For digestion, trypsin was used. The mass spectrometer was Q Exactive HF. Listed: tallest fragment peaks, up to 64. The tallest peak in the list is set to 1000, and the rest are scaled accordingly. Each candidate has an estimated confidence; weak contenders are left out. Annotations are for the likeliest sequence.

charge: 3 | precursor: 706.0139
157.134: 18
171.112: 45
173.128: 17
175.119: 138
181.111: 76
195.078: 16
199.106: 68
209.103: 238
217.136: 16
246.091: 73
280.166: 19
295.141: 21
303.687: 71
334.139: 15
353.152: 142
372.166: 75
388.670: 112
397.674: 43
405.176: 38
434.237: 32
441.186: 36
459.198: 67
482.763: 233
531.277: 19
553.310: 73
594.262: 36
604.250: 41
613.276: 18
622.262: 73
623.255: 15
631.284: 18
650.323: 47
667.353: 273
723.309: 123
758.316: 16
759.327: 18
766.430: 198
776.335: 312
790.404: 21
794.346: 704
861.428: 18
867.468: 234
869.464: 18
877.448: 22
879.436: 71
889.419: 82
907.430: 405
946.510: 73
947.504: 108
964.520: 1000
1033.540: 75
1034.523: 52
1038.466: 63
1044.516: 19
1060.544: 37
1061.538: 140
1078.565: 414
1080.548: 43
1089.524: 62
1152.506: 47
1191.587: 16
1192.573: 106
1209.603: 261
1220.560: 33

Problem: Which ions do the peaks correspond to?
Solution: 175.119 [y1 +R], 553.310 [y4 +SYK], 667.353 [y5 +N], 867.468 [y7 +TV], 434.237 [y7^2], 964.520 [y8 +P], 482.763 [y8^2], 1078.565 [y9 +N], 1209.603 [y10 +M], 209.103 [b2 +HA], 372.166 [b3 +Y], 459.198 [b4 +S], 622.262 [b5 +Y], 723.309 [b6 +T], 794.346 [b7 +A], 397.674 [b7^2], 907.430 [b8 +I], 1038.466 [b9 +M], 1152.506 [b10 +N], 650.323 [y5-NH3], 946.510 [y8-H2O], 1060.544 [y9-H2O], 1061.538 [y9-NH3], 531.277 [y9-NH3^2], 1191.587 [y10-H2O], 1192.573 [y10-NH3], 441.186 [b4-H2O], 604.250 [b5-H2O], 353.152 [b6-H2O^2], 776.335 [b7-H2O], 388.670 [b7-H2O^2], 889.419 [b8-H2O], 879.436 [a8], 171.112 [PT-CO internal], 199.106 [PT internal], 246.091 [MN internal]

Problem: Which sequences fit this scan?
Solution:
* HAYSYTAIMNPTVNSYKR	0.99